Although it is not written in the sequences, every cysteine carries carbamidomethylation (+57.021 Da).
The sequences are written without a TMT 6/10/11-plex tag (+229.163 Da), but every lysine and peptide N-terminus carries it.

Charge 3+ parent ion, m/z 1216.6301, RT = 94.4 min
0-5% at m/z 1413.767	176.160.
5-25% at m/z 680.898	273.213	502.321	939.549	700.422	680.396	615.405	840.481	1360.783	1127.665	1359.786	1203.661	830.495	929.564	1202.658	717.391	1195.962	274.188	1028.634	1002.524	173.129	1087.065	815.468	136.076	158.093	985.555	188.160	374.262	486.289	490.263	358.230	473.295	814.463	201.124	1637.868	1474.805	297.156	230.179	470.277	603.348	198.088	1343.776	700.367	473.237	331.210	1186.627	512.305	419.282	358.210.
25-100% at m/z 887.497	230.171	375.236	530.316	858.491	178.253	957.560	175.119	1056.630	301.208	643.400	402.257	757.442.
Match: ATQLGGTVVAM[Oxidation]SDSNGYIYDKDGINLDTVR
ID confidence: 0.99
Chemical formula: C151[13C]8H257N39[15N]2O54S
Calculated monoisotopic mass: 3646.8554 Da
Mass error: +3.6 ppm
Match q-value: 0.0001
Protein: Glutamate dehydrogenase (Dhaf_4852, B8G0B1)
Position in protein: 248-277
Protein's organism: Desulfitobacterium hafniense
Measured neutral mass: 3646.868 Da
Order not fixed by the main ion series: M11-I18, G23-I24
Interpreted peaks:
y8: 887.497
cleaved tag: 230.171
y3: 375.236
b3: 530.316
b7: 858.491
b8: 957.560
y1: 175.119
b9: 1056.630
b1: 301.208
b4: 643.400
b2: 402.257
b6: 757.442
y10²⁺ iso1: 680.898
a1: 273.213
a3: 502.321
b8-H2O: 939.549
b5: 700.422
y10²⁺: 680.396
a4: 615.405
b7-H2O: 840.481
y10 iso1: 1360.783
b10: 1127.665
y10: 1359.786
a7: 830.495
a8: 929.564
y6: 717.391
y2: 274.188
a9: 1028.634
y9: 1002.524
int. TV-CO: 173.129
Imm-Y: 136.076
y1-NH3: 158.093
a2: 374.262
y4: 490.263
int. DK: 473.295
int. TV: 201.124
y12: 1637.868
y11: 1474.805
y5: 603.348
y6-NH3: 700.367
y4-NH3: 473.237
b3-H2O: 512.305
y3-NH3: 358.210

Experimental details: This one is from Desulfitobacterium hafniense DCB-2. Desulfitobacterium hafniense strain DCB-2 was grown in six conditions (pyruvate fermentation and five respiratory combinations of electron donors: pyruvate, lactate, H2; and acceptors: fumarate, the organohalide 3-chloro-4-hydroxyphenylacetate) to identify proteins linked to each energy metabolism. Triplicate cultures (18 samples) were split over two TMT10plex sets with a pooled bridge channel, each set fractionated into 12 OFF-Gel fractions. Sample details: strain: DCB-2; material: cells; extract: OFF-Gel peptide fraction; fraction: 01. Digestion: trypsin. Mass spectrometer: Orbitrap Fusion Lumos. Fragmentation method: HCD.